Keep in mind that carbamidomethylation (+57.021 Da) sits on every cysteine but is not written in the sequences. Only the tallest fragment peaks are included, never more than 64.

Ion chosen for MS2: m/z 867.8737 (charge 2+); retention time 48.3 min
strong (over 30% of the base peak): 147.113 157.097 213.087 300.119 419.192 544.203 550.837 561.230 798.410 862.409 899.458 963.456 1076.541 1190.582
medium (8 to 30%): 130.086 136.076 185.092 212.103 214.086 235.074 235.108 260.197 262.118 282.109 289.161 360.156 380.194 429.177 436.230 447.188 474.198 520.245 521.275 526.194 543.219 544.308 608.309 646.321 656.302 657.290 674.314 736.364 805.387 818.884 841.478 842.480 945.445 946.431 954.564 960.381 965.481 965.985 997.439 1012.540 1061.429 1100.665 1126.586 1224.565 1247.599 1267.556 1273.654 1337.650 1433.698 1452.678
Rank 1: SPDFNLTGS[Phospho]QSNM[Oxidation]LK
Confidence in the match: 98%
Chemical formula: C69H112N19O29PS
Monoisotopic mass: 1733.7332 Da
Error: -0.2 ppm
Intensity explained: 65%
Cleavages seen: 11 of 14
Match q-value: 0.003
Organism: Mus musculus
Neutral mass: 1733.733 Da
Fragment assignments: {"147.113": "y1+", "260.197": "y2+", "521.275": "y4+", "608.309": "y5+", "736.364": "y6+", "960.381": "y8+", "1061.429": "y9+", "185.092": "b2+", "300.119": "b3+", "447.188": "b4+", "561.230": "b5+", "674.314": "b6+", "130.086": "y1-NH3+", "544.308": "y5-CH4SO+", "805.387": "y7-H3PO4+", "862.409": "y8-H3PO4+", "963.456": "y9-H3PO4+", "997.439": "y9-CH4SO+", "1076.541": "y10-H3PO4+", "1190.582": "y11-H3PO4+", "1224.565": "y11-CH4SO+", "1337.650": "y12-H3PO4+", "1452.678": "y13-H3PO4+", "282.109": "b3-H2O+", "429.177": "b4-H2O+", "543.219": "b5-H2O+", "544.203": "b5-NH3+", "656.302": "b6-H2O+", "657.290": "b6-NH3+", "157.097": "a2+", "419.192": "a4+", "646.321": "a6+", "818.884": "parent-H3PO4++", "213.087": "internal PD", "262.118": "internal FN", "360.156": "internal PDF", "474.198": "internal PDFN"}

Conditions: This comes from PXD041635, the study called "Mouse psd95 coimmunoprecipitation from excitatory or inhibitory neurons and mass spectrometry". Sample species: Mus musculus. The sample: genotype: PSD95-GFP knock-in, Cre in CaMKII excitatory neurons; neuron type: excitatory; extract: GFP nanobody pull-down of PSD95 complexes. Enzyme: trypsin. The mass spectrometer used was LTQ, with HCD as the fragmentation method.